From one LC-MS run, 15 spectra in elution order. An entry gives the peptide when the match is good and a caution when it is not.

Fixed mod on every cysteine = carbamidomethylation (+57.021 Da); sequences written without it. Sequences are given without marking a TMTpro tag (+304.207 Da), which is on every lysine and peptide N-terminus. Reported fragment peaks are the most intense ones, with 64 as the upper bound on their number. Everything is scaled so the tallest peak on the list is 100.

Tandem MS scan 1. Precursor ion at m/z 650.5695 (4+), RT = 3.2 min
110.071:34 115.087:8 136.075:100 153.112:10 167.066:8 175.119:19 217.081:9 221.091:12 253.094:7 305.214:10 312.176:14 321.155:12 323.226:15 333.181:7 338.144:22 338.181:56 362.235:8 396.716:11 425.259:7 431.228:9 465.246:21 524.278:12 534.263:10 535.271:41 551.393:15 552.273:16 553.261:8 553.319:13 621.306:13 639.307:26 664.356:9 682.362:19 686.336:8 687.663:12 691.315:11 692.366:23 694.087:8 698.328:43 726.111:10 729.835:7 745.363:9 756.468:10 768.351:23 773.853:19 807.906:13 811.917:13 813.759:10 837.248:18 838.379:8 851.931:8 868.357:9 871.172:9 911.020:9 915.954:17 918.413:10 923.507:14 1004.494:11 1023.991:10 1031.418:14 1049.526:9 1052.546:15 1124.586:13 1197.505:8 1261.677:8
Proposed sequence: CSSEEAQLEHAELQEQLHR selected as M+1
How sure: secure, 99%
PTMs: only the fixed ones | Matched intensity: 41% | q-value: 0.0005 | Precursor neutral mass: 2598.249 Da (M+1 peak)
Annotation:
- 175.119: y1
- 312.176: y2
- 425.259: y3
- 553.319: y4
- 682.362: y5
- 923.507: y7
- 1052.546: y8
- 915.954: y15++
- 1023.991: y17++
- 465.246: b1
- 552.273: b2
- 639.307: b3
- 768.351: b4
- 773.853: b11++
- 838.379: b12++
- 664.356: y5-H2O
- 686.336: y11-H2O++
- 534.263: b2-H2O
- 621.306: b3-H2O
- 729.835: b10-NH3++
- 524.278: a2
- 338.144: int EHA
- 110.071: imm. H
- 305.214: intact tag
- 535.271: b2-H2O 13C

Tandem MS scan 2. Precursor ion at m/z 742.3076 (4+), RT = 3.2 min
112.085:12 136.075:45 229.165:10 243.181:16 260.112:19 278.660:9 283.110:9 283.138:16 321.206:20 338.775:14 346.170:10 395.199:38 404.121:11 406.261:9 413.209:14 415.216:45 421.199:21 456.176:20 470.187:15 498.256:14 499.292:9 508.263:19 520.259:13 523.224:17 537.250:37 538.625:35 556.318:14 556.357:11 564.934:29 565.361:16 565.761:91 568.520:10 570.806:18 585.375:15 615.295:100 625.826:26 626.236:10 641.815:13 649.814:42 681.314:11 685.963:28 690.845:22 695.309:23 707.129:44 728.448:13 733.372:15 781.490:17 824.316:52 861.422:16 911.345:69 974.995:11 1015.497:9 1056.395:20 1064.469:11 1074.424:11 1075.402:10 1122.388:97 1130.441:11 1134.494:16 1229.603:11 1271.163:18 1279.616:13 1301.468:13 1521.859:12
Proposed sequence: GHGLCEDGVCVCDAGYSGEDCSTR selected as M+1
How sure: probable, 90%
PTMs: only the fixed ones | Matched intensity: 40% | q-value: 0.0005 | Precursor neutral mass: 2965.201 Da (M+1 peak)
Annotation:
- 523.224: y4
- 824.316: y7
- 911.345: y8
- 456.176: y8++
- 499.292: b2
- 556.318: b3
- 278.660: b3++
- 415.216: b5++
- 537.250: b7++
- 565.761: b8++
- 615.295: b9++
- 695.309: b10++
- 346.170: y3-NH3
- 1056.395: y9-H2O
- 404.121: int CDAG
- 112.085: imm. R-NH3
- 136.075: imm. Y

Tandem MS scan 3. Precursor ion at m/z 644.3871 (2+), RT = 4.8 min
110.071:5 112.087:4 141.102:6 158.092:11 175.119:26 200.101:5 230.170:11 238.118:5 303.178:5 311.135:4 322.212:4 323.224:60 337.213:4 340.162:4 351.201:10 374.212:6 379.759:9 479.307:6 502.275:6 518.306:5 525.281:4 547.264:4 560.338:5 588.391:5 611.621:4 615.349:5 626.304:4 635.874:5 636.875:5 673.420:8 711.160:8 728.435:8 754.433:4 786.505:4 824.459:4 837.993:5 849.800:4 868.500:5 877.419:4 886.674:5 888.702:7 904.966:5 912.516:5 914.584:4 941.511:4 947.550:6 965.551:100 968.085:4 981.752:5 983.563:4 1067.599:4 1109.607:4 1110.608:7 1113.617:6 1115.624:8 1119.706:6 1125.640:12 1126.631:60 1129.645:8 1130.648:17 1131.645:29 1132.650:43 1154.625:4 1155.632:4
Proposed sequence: PASLIQAQR
How sure: probable, 90%
PTMs: only the fixed ones | Matched intensity: 15% | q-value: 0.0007 | Precursor neutral mass: 1286.760 Da
Annotation:
- 175.119: y1
- 303.178: y2
- 374.212: y3
- 502.275: y4
- 615.349: y5
- 728.435: y6
- 560.338: b3
- 673.420: b4
- 786.505: b5
- 158.092: y1-NH3
- 868.500: y8-H2O
- 635.874: p-NH3++
- 112.087: imm. R-NH3

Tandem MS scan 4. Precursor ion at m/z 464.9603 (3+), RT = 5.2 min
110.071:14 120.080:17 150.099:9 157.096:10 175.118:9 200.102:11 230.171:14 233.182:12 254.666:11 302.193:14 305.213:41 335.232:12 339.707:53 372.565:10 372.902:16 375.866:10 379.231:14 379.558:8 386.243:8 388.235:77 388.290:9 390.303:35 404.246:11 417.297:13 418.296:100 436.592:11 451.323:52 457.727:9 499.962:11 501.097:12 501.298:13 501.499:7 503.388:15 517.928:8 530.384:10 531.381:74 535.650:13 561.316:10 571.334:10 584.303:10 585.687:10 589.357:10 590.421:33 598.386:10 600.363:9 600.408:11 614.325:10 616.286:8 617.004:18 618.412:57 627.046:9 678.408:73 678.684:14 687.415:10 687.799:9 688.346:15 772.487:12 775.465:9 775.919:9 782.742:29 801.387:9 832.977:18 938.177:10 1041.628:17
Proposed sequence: LLSPGT(-h2o)SK
How sure: uncertain, 55%
Competing matches: LLSPGTS(-h2o)K, outside chance, 35%
Precursor neutral mass: 1391.859 Da
Annotation, assuming the first:
- 451.323: y1
- 678.408: y4
- 339.707: y4++
- 775.465: y5
- 388.235: y5++
- 418.296: b1
- 531.381: b2
- 618.412: b3
- 772.487: b5
- 302.193: y3-H2O++
- 379.231: y5-H2O++
- 600.408: b3-H2O
- 390.303: a1
- 503.388: a2
- 590.421: a3
- 305.213: intact tag

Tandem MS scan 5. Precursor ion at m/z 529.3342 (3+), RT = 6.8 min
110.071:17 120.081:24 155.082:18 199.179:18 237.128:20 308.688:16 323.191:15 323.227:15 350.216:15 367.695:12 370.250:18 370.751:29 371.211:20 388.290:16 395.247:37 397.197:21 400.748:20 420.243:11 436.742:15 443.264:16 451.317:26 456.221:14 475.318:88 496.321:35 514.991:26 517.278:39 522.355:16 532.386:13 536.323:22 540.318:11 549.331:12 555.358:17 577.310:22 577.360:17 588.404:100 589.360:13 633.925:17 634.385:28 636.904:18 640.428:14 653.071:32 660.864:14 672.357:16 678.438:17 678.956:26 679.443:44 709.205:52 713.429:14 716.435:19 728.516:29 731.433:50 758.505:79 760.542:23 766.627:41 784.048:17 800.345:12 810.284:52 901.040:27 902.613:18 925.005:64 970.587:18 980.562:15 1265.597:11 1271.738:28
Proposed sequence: AVILGPPGS(-h2o)GK
How sure: probable, 85%
PTMs: dehydration on S9 | Matched intensity: 26% | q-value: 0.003 | Precursor neutral mass: 1584.981 Da
Annotation:
- 451.317: y1
- 577.360: y3
- 634.385: y4
- 731.433: y5
- 443.264: y7++
- 475.318: b2
- 588.404: b3
- 758.505: b5
- 308.688: y4-H2O++
- 713.429: y5-H2O

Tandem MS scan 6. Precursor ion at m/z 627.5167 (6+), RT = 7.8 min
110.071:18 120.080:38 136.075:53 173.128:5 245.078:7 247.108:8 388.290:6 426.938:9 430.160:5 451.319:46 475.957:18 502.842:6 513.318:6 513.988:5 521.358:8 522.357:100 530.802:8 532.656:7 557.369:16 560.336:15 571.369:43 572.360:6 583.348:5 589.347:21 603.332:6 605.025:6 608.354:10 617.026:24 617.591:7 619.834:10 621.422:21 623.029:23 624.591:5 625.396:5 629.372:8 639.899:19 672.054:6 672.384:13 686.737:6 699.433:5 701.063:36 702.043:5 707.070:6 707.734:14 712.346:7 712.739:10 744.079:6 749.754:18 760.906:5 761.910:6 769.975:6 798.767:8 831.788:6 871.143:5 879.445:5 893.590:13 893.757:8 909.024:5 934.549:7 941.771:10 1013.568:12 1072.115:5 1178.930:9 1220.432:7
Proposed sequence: GKPIHHFLGTSTFSQYTVVDENAVAK selected as M+1
How sure: probable, 90%
PTMs: only the fixed ones | Matched intensity: 49% | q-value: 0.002 | Precursor neutral mass: 3759.057 Da (M+1 peak)
Annotation:
- 451.319: y1
- 522.357: y2
- 621.422: y3
- 502.842: b4++
- 571.369: b5++
- 639.899: b6++
- 426.938: b6+++
- 475.957: b7+++
- 769.975: b8++
- 532.656: b9+++
- 707.070: b14+++
- 749.754: b15+++
- 245.078: int DE
- 430.160: int DENA
- 110.071: imm. H
- 120.080: imm. F
- 136.075: imm. Y

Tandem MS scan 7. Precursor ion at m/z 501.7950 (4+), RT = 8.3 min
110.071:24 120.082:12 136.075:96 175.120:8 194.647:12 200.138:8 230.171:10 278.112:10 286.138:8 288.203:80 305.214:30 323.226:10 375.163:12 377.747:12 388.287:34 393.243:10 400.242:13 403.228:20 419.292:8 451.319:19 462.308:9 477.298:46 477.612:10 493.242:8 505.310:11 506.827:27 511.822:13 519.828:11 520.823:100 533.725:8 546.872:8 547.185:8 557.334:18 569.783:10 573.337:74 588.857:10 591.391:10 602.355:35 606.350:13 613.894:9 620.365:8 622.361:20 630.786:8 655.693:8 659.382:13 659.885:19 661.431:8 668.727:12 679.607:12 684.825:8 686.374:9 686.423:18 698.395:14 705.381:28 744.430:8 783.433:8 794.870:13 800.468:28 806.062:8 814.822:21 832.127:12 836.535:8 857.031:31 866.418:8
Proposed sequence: TAMKYNLGLDLR selected as M+1
How sure: secure, 99%
PTMs: only the fixed ones | Matched intensity: 51% | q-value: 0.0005 | Precursor neutral mass: 2003.151 Da (M+1 peak)
Annotation:
- 175.120: y1
- 288.203: y2
- 403.228: y3
- 573.337: y5
- 686.423: y6
- 800.468: y7
- 477.298: b2
- 520.823: b4++
- 602.355: b5++
- 659.382: b6++
- 744.430: b8++
- 783.433: y7-NH3
- 511.822: b4-H2O++
- 278.112: int YN
- 286.138: int GLD
- 136.075: imm. Y
- 305.214: intact tag
- 659.885: b6++ 13C

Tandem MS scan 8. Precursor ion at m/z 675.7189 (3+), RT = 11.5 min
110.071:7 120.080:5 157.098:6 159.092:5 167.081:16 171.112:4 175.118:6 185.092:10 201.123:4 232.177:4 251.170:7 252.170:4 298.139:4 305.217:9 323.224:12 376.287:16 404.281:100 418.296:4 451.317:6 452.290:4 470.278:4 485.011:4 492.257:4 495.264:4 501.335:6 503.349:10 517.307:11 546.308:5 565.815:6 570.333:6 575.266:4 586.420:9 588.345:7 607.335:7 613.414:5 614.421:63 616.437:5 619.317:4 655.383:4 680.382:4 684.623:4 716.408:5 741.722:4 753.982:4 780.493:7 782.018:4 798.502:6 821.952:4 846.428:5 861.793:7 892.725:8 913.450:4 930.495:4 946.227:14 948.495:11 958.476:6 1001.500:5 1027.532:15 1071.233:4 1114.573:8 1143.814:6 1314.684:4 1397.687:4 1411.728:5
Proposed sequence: VPLPSLSPT(-h2o)MQAGTIAR
How sure: favoured, 75%
Competing matches: VPLPSLS(-h2o)PTMQAGTIAR, outside chance, 10%
Precursor neutral mass: 2024.135 Da
Annotation, assuming the first:
- 175.118: y1
- 517.307: y5
- 588.345: y6
- 716.408: y7
- 930.495: y9
- 1027.532: y10
- 1114.573: y11
- 1314.684: y13
- 1411.728: y14
- 404.281: b1
- 501.335: b2
- 614.421: b3
- 798.502: b5
- 570.333: y6-H2O
- 913.450: y9-NH3
- 780.493: b5-H2O
- 376.287: a1
- 586.420: a3
- 157.098: int PS-CO
- 167.081: int PS-H2O
- 185.092: int PS
- 201.123: int SL

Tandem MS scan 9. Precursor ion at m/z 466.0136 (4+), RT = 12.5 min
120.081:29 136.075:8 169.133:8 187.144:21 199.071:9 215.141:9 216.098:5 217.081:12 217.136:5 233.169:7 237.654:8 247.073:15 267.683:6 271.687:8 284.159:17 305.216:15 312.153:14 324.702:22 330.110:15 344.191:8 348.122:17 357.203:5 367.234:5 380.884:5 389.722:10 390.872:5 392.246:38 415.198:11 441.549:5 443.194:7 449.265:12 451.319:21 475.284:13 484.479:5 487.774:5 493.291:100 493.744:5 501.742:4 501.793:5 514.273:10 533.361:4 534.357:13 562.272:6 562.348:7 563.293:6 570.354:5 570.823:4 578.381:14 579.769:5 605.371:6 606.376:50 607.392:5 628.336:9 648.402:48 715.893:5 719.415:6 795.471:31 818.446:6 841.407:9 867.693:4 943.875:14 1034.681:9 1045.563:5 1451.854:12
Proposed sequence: STLMDTLFNT(-h2o)K
How sure: probable, 90%
PTMs: dehydration on T10 | Matched intensity: 61% | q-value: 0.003 | Precursor neutral mass: 1860.025 Da
Annotation:
- 451.319: y1
- 534.357: y2
- 267.683: y2++
- 648.402: y3
- 324.702: y3++
- 795.471: y4
- 628.336: y8++
- 392.246: b1
- 493.291: b2
- 606.376: b3
- 389.722: y4-NH3++
- 475.284: b2-H2O
- 719.415: b4-H2O
- 578.381: a3
- 199.071: int DT-H2O
- 217.081: int DT
- 247.073: int MD
- 330.110: int MDT-H2O
- 348.122: int MDT
- 120.081: imm. F
- 305.216: intact tag

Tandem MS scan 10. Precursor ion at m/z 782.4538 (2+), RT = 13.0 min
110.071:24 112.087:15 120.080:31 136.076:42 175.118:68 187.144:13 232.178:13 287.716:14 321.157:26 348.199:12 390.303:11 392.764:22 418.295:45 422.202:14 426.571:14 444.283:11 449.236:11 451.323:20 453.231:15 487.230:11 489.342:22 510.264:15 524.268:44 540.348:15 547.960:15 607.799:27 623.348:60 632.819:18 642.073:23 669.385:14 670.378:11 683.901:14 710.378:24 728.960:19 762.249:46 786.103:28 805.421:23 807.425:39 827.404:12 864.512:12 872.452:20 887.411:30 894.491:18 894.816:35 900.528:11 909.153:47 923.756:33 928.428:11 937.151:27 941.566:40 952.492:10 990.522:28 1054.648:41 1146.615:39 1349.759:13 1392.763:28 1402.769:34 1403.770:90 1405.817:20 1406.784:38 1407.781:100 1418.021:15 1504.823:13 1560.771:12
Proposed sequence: LALD(-h2o)IEIATYR
How sure: uncertain, 40%
Competing matches: LALDIE(-h2o)IATYR, outside chance, 30%; LALD(-h2o)LEIATYR, outside chance, 15%
Precursor neutral mass: 1562.893 Da
Annotation, assuming the first:
- 175.118: y1
- 510.264: y4
- 623.348: y5
- 1146.615: y10
- 418.295: b1
- 489.342: b2
- 941.566: b6
- 1054.648: b7
- 321.157: y2-NH3
- 422.202: y3-NH3
- 390.303: a1
- 449.236: int IATY
- 453.231: int LD(-h2o)IE
- 112.087: imm. R-NH3
- 136.076: imm. Y

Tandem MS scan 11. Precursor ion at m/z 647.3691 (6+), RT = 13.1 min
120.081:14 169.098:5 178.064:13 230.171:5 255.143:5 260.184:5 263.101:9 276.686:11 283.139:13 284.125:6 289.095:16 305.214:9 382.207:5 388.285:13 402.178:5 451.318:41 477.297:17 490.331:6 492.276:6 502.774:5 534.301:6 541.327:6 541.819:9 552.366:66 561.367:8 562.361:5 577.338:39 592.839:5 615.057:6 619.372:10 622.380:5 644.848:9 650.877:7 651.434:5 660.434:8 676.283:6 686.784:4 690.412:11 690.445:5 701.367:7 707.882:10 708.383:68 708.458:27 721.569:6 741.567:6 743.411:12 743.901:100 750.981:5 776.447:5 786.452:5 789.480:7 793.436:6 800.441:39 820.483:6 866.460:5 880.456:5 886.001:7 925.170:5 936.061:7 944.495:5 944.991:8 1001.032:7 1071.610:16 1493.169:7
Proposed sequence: SKEEAFDAICQLVAGKEPANVGVTK selected as M+1
How sure: secure, 98%
PTMs: only the fixed ones | Matched intensity: 72% | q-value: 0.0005 | Precursor neutral mass: 3878.171 Da (M+1 peak)
Annotation:
- 451.318: y1
- 552.366: y2
- 276.686: y2++
- 651.434: y3
- 708.458: y4
- 477.297: b3++
- 541.819: b4++
- 577.338: b5++
- 650.877: b6++
- 708.383: b7++
- 743.901: b8++
- 800.441: b9++
- 880.456: b10++
- 944.495: b11++
- 1001.032: b12++
- 690.445: y4-H2O
- 169.098: int PA
- 263.101: int FD
- 283.139: int PAN
- 289.095: int CQ
- 382.207: int PANV
- 402.178: int ICQ
- 490.331: int GK
- 561.367: int AGK
- 619.372: int GKE
- 660.434: int VAGK
- 690.412: int AGKE
- 120.081: imm. F
- 305.214: intact tag
- 944.991: b11++ 13C

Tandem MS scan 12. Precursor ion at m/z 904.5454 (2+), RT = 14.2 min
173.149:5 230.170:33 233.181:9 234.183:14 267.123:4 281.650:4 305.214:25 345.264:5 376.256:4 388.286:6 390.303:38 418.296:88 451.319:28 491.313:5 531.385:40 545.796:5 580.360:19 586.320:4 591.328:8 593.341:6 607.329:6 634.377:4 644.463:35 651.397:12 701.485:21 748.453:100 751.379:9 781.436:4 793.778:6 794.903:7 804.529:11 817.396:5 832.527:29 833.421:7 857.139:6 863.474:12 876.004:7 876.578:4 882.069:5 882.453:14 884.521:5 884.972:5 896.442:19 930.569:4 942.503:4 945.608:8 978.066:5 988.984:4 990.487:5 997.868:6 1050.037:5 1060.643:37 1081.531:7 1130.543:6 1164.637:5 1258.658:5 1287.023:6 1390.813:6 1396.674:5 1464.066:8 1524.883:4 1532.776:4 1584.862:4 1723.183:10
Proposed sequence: ILLGMLDPAEK
How sure: secure, 99%
PTMs: only the fixed ones | Matched intensity: 63% | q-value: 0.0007 | Precursor neutral mass: 1807.076 Da
Annotation:
- 451.319: y1
- 580.360: y2
- 651.397: y3
- 748.453: y4
- 863.474: y5
- 1164.637: y8
- 1390.813: y10
- 418.296: b1
- 531.385: b2
- 644.463: b3
- 701.485: b4
- 832.527: b5
- 945.608: b6
- 1060.643: b7
- 634.377: y3-NH3
- 545.796: y7-NH3++
- 390.303: a1
- 804.529: a5
- 305.214: intact tag

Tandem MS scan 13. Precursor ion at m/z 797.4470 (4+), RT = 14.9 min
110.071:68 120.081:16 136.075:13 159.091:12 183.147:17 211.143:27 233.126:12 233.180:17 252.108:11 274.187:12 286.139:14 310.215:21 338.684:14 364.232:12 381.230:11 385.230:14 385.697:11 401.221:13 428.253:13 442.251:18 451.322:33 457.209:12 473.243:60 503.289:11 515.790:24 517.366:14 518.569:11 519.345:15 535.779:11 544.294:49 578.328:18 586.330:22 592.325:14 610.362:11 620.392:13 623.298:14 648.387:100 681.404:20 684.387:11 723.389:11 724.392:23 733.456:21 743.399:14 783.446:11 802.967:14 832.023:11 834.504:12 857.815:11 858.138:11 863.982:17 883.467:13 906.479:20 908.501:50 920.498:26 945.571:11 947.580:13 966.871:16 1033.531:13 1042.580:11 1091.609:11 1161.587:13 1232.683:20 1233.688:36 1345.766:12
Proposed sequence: TLEPYPLVIAGEHNIPWLLHLPGSGR selected as M+3
How sure: probable, 90%
PTMs: only the fixed ones | Matched intensity: 38% | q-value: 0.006 | Precursor neutral mass: 3185.759 Da (M+3 peak)
Annotation:
- 473.243: y5
- 586.330: y6
- 723.389: y7
- 1232.683: y11
- 1345.766: y12
- 519.345: b2
- 648.387: b3
- 908.501: b5
- 620.392: a3
- 364.232: int LLH
- 110.071: imm. H
- 136.075: imm. Y
- 159.091: imm. W
- 724.392: y7 13C
- 1233.688: y11 13C

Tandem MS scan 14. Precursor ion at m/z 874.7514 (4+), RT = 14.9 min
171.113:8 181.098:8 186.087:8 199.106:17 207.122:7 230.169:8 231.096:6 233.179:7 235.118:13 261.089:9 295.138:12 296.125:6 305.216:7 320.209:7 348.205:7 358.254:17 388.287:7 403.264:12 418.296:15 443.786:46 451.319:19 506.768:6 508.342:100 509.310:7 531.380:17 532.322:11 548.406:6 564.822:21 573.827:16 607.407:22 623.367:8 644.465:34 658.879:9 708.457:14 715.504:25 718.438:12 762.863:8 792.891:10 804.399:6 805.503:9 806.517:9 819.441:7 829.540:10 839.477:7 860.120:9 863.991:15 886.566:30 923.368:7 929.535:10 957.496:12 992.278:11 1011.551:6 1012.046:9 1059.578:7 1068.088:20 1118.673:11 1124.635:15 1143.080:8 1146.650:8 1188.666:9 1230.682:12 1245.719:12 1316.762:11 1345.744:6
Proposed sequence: LLLANGMEVALQTEPHLLAGTVNPTVGK selected as M+1
How sure: secure, 99%
PTMs: only the fixed ones | Matched intensity: 59% | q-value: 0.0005 | Precursor neutral mass: 3494.976 Da (M+1 peak)
Annotation:
- 451.319: y1
- 508.342: y2
- 607.407: y3
- 708.457: y4
- 805.503: y5
- 418.296: b1
- 531.380: b2
- 644.465: b3
- 715.504: b4
- 829.540: b5
- 886.566: b6
- 1146.650: b8
- 1245.719: b9
- 1316.762: b10
- 1011.551: b16++
- 1068.088: b17++
- 1124.635: b18++
- 1188.666: b20++
- 1345.744: b23++
- 1059.578: b17-NH3++
- 171.113: int VA
- 181.098: int PT-H2O
- 186.087: int AN
- 199.106: int PT
- 207.122: int PH-CO
- 231.096: int TE
- 235.118: int PH
- 261.089: int ME
- 348.205: int PHL
- 532.322: int PHLLA
- 305.216: intact tag
- 1012.046: b16++ 13C

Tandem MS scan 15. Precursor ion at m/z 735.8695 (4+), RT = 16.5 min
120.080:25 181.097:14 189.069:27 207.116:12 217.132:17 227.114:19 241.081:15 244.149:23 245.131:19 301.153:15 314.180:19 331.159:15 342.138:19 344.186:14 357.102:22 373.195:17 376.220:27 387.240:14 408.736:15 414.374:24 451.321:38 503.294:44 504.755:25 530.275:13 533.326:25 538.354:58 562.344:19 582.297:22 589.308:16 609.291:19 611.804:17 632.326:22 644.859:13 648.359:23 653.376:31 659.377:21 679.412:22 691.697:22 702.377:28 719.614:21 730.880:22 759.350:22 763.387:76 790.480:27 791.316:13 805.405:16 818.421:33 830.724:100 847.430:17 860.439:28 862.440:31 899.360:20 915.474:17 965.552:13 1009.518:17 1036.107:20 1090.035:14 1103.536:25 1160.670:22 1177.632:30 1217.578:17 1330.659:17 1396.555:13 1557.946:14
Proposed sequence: AGQSDPFLGMIMGLGGGMDFDSK selected as M+1
How sure: secure, 99%
PTMs: only the fixed ones | Matched intensity: 27% | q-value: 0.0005 | Precursor neutral mass: 2939.449 Da (M+1 peak)
Annotation:
- 451.321: y1
- 538.354: y2
- 653.376: y3
- 915.474: y5
- 1103.536: y7
- 1217.578: y9
- 609.291: y9++
- 1330.659: y10
- 648.359: b4
- 763.387: b5
- 860.439: b6
- 1177.632: b9
- 120.080: imm. F

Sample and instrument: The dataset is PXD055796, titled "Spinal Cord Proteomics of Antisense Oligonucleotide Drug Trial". This one is from Homo sapiens. Sample conditions: run type: fraction series; material: spinal cord tissue; extract: high-pH reversed-phase peptide fraction; fraction: 28. Proteins were digested with trypsin. Which instrument and fragmentation? Orbitrap Astral and HCD.